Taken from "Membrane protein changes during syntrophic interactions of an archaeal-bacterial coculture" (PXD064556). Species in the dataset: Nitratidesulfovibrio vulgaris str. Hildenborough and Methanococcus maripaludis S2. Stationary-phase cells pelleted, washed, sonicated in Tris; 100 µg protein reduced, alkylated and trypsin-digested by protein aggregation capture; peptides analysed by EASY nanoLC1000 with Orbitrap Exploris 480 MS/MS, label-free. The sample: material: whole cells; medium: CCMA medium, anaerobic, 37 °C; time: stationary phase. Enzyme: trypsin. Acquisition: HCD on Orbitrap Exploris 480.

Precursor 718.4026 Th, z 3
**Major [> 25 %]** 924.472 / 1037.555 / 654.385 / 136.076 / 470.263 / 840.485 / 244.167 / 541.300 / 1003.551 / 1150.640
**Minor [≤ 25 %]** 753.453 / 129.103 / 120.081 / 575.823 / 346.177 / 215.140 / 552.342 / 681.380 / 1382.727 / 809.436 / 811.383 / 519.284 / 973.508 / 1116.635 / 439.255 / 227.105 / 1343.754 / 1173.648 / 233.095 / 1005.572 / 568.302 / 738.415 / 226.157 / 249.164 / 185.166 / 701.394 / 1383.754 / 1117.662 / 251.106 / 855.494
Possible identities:
1) IPLEVEGADILYSVIAPEPK (99%)
Elemental formula: C100H161N21O31
Error: +8.9 ppm
Bond coverage: 12 of 19
From protein: Ferredoxin, 4Fe-4S, putative (DVU_0264, Q72FF0)
Observed mass: 2152.186 Da
Ion assignments:
129.10 → y1-H2O
136.08 → imm. Y
226.16 → y2-H2O
227.11 → internal-PE
233.10 → internal-YS-H2O
244.17 → y2
251.11 → internal-YS
439.26 → internal-PLEV
470.26 → y4
541.30 → y5
552.34 → b5
568.30 → internal-PLEVE
654.39 → y6
681.38 → b6
753.45 → y7
809.44 → b8
840.49 → y8
924.47 → b9
1003.55 → y9
1037.56 → b10
1116.64 → y10
1150.64 → b11
1382.73 → b13-H2O